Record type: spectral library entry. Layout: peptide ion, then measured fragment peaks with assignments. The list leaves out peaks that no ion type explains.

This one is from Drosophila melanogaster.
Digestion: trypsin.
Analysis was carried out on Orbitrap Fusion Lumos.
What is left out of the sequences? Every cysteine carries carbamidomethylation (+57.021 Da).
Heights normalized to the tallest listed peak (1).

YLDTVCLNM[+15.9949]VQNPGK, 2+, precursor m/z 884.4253
217.082 (0.058) [int DT]
249.158 (0.254) [a2]
277.153 (0.086) [b2]
301.187 (0.379) [y3]
392.180 (0.082) [b3]
415.232 (0.123) [y4]
475.212 (0.130) [b4-H2O]
493.227 (0.083) [b4]
543.281 (0.100) [y5]
574.281 (0.084) [b5-H2O]
903.436 (0.223) [y8]
1016.520 (0.226) [y9]
1176.550 (1.000) [y10]
1275.601 (0.127) [y11]
Chance of being right: 0.99

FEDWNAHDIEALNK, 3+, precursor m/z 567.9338
147.111 (0.063) [y1]
159.091 (0.043) [Imm-W]
249.123 (0.367) [a2]
261.155 (0.117) [y2]
277.119 (0.132) [b2]
562.798 (0.112) [y10 2+]
647.305 (0.108) [y11-NH3 2+]
655.819 (0.141) [y11 2+]
704.826 (0.122) [y12-NH3 2+]
802.430 (0.070) [y7]
939.483 (0.244) [y8]
1010.516 (0.112) [y9]
1425.673 (1.000) [y12]
Chance of being right: 0.99

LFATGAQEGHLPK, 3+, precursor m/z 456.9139
120.080 (0.706) [Imm-F]
129.102 (0.303) [y1-H2O]
147.112 (0.204) [y1]
233.165 (1.000) [a2]
244.164 (0.891) [y2]
261.157 (0.473) [b2]
468.750 (0.301) [y9 2+]
519.273 (0.492) [y10 2+]
554.796 (0.338) [y11 2+]
680.369 (0.373) [y6]
936.499 (0.514) [y9]
Chance of being right: 0.99